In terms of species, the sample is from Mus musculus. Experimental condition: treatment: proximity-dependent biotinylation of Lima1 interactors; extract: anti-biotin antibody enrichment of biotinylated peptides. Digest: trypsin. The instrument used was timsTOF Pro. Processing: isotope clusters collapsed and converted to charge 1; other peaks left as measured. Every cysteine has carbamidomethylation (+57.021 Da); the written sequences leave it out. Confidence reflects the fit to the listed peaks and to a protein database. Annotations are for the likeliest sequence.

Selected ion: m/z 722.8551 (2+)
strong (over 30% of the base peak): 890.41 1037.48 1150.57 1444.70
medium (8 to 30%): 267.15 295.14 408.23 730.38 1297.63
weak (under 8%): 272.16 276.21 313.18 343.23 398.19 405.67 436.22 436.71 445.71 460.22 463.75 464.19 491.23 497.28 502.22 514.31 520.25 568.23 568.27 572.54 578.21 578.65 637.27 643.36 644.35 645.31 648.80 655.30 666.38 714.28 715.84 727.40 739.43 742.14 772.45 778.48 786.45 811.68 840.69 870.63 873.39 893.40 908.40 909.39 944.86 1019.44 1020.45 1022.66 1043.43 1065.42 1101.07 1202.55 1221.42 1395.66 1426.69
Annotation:
mz,ion
514.31,y4
730.38,y6 +SE
890.41,y7 +C
445.71,y7++
1037.48,y8 +F
1150.57,y9 +L
1297.63,y10 +F
295.14,b2 +FF
408.23,b3 +L
497.28,y4-NH3
313.18,y5-H2O++
873.39,y7-NH3
436.71,y7-H2O++
1020.45,y8-NH3
267.15,a2
1444.70,precursor
Candidate: FFLFCSENRPK
Confidence: 99%
Elemental formula: C67H97N17O17S | Calculated monoisotopic mass: 1443.6969 Da | Mass error: -0.9 ppm | Intensity explained: 77% | Bond coverage: 6 of 10 | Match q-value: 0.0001 | Species: Mus musculus